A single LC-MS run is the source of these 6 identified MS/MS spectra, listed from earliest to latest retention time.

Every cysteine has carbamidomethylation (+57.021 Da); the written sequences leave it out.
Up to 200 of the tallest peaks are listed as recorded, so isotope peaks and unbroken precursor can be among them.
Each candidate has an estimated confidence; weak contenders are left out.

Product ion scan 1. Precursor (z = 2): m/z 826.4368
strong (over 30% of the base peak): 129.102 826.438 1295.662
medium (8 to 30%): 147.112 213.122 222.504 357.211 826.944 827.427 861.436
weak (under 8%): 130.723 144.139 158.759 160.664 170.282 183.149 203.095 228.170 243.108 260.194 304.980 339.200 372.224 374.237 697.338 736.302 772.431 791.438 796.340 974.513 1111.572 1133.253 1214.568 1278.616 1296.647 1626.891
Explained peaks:
ion	m/z
y1+ +K	147.112
y2+ +L	260.194
y3+ +N	374.237
y8+	861.436
y9+ +L	974.513
y10+ +H	1111.572
y12+ +PS	1295.662
b2+ +KV	228.170
b3+ +E	357.211
b7+	791.438
b12+	1278.616
y1-H2O+	129.102
b3-H2O+	339.200
parent++	826.438
internal QN	243.108
parent++ isotope	826.944
Shortlist: {"KVEPSHLGSQSQNLK": "99%"}
Source protein: Lysine-specific demethylase 3A (Kdm3a, Q6PCM1)

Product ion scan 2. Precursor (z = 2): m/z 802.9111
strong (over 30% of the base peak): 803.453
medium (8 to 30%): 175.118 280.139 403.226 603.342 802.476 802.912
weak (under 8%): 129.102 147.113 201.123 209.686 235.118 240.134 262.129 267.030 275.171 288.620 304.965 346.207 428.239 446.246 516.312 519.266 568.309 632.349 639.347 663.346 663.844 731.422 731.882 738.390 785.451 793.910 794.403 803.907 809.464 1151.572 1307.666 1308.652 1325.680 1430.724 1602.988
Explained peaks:
ion	m/z
y1+ +R	175.118
y3+ +RD	446.246
y14+	1325.680
y14++	663.346
y15++ +H	731.882
b3+ +AAH	280.139
b6+ +PAA	519.266
b7+ +I	632.349
b8+ +V	731.422
b16+	1430.724
y3-H2O+	428.239
y14-H2O+	1307.666
y14-NH3+	1308.652
b3-H2O+	262.129
parent-H2O++	793.910
parent++	802.912
internal HP	235.118
internal PAA	240.134
y14++ isotope	663.844
Shortlist: {"AAHPAAIVAAGGGDRDR": "90%"}
Source protein: A-kinase anchoring protein 17A (Akap17a, A0AAA9WW07)

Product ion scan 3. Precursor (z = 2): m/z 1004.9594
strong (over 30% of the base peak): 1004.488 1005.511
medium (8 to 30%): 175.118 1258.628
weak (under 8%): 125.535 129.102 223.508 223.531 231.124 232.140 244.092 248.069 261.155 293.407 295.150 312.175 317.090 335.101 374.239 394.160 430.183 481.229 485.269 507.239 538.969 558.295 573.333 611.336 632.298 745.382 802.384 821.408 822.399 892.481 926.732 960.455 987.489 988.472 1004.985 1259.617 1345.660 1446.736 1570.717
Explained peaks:
ion	m/z
y1+ +R	175.118
y5+	558.295
y13+	1258.628
y14+ +S	1345.660
y15+ +T	1446.736
b2+ +SC	248.069
b3+ +S	335.101
b3-H2O+	317.090
b4-H2O+	430.183
Shortlist: {"SCSIDTSPGTSSLASPASQR": "90%"}
Source protein: LIM domain kinase 1 (Limk1, P53668)

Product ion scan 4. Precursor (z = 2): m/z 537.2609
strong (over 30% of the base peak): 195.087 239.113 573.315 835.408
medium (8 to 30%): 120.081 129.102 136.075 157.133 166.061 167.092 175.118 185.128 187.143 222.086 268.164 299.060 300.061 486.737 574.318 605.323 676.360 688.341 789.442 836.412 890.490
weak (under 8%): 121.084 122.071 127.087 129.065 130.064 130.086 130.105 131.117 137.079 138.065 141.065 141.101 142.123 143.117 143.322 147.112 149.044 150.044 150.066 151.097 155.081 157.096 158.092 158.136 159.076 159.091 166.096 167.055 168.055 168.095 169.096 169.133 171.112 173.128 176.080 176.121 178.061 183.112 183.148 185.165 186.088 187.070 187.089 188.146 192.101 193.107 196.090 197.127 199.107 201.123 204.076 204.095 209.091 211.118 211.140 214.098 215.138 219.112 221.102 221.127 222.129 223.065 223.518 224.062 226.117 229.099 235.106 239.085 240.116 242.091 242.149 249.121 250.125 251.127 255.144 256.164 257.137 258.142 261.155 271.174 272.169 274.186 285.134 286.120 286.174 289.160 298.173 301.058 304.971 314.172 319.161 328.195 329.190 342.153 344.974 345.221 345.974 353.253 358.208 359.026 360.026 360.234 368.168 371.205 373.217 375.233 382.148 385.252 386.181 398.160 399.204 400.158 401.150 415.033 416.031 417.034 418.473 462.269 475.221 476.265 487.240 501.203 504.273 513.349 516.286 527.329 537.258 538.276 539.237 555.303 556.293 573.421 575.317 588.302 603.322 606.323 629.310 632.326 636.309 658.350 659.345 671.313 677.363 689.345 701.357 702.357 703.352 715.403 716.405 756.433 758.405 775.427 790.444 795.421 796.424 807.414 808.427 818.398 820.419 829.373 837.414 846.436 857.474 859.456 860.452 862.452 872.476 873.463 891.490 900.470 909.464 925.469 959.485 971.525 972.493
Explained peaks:
ion	m/z
y1+ +R	175.118
y3+ +GI	345.221
y4+ +M	476.265
y5+ +P	573.315
y6+ +D	688.341
y7+ +F	835.408
y8++ +H	486.737
b2+ +TH	239.113
b3+ +F	386.181
b4+ +D	501.203
y1-NH3+	158.092
y2-NH3+	271.174
y3-NH3+	328.195
y5-NH3+	556.293
y6-NH3+	671.313
b2-H2O+	221.102
b3-H2O+	368.168
a2+	211.118
parent++	537.258
internal GI-CO	143.117
internal GI	171.112
internal PM	229.099
internal HF-CO	257.137
internal HF	285.134
internal PMG	286.120
internal PMGI	399.204
internal HFD	400.158
internal DPMG	401.150
immonium F	120.081
immonium F isotope	121.084
y1+ isotope	176.121
b2+ isotope	240.116
internal HF-CO isotope	258.142
y8++ isotope	487.240
y5+ isotope	574.318
y5+ 2nd isotope	575.317
y6+ isotope	689.345
y7+ isotope	836.412
y7+ 2nd isotope	837.414
Shortlist: {"THFDPMGIR": "99%"}
Source protein: tRNA (guanine(27)-N(2))-dimethyltransferase (Trmt1l, A2RSY6)

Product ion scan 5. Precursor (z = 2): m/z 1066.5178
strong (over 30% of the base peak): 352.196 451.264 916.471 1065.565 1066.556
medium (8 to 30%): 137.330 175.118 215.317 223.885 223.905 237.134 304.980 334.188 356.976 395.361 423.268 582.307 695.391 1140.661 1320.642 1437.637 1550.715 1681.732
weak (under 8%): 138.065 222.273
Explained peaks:
ion	m/z
y9+	916.471
y14+	1437.637
y15+ +L	1550.715
b3+ +LTH	352.196
b4+ +V	451.264
b5+ +M	582.307
b6+ +L	695.391
b3-H2O+	334.188
a4+	423.268
internal HV	237.134
Shortlist: {"LTHVMLMDSSTPQSEGGTIK": "90%"}
Source protein: Lysine-specific demethylase 3B (Kdm3b, Q6ZPY7)

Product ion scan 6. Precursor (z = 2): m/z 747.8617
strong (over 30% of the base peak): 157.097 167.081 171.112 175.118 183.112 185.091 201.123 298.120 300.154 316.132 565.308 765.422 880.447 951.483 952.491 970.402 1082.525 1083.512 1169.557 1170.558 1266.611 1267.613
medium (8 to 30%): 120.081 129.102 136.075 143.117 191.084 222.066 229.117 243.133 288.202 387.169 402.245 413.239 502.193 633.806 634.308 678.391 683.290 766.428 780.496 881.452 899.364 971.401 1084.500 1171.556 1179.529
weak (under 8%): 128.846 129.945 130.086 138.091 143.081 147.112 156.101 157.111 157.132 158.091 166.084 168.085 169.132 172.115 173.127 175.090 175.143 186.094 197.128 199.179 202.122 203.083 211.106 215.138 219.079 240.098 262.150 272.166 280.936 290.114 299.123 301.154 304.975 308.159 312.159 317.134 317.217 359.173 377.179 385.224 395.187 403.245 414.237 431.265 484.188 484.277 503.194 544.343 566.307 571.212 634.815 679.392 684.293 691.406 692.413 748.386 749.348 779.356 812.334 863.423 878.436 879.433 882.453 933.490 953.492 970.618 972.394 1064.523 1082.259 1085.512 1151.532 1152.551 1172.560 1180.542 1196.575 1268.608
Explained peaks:
ion	m/z
y1+ +R	175.118
y2+ +I	288.202
y3+ +N	402.245
y4+ +Y	565.308
y5+ +L	678.391
y6+ +S	765.422
y7+ +D	880.447
y8+ +A	951.483
y9+ +M	1082.525
y10+ +S	1169.557
y11+ +P	1266.611
y11++	633.806
b2+ +EV	229.117
y1-NH3+	158.091
y7-NH3+	863.423
y9-H2O+	1064.523
b2-H2O+	211.106
b3-H2O+	308.159
b4-H2O+	395.187
a2+	201.123
internal PS-CO	157.097
internal PS-H2O	167.081
internal VP-CO	169.132
internal MA-CO	175.090
internal PS	185.091
internal SM-CO	191.084
internal VP	197.128
internal MA	203.083
internal SM	219.079
internal SMA	290.114
internal PSM-H2O	298.120
internal PSM	316.132
internal PSMA	387.169
internal PSMAD	502.193
immonium Y	136.075
internal PS-H2O isotope	168.085
internal PS isotope	186.094
internal PSM-H2O isotope	299.123
internal PSM isotope	317.134
y3+ isotope	403.245
internal PSMAD isotope	503.194
y4+ isotope	566.307
y11++ isotope	634.308
y11++ 2nd isotope	634.815
y5+ isotope	679.392
y6+ isotope	766.428
y7+ isotope	881.452
y7+ 2nd isotope	882.453
y8+ isotope	952.491
y8+ 2nd isotope	953.492
y10+ isotope	1170.558
y10+ 2nd isotope	1171.556
y10+ 3rd isotope	1172.560
y11+ isotope	1267.613
y11+ 2nd isotope	1268.608
Shortlist: {"EVPSMADSLYNIR": "99%"}
Source protein: Calmodulin-regulated spectrin-associated protein 1 (Camsap1, A2AHC3)

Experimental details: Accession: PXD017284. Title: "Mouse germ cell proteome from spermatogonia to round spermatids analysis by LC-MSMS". The sample is from Mus musculus. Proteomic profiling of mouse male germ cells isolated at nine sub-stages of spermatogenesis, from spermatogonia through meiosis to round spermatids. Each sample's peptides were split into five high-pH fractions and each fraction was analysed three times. Sample conditions: material: male germ cells; fraction: fraction 2. The proteins were cleaved with trypsin. Recorded with HCD fragmentation (instrument: Q Exactive HF).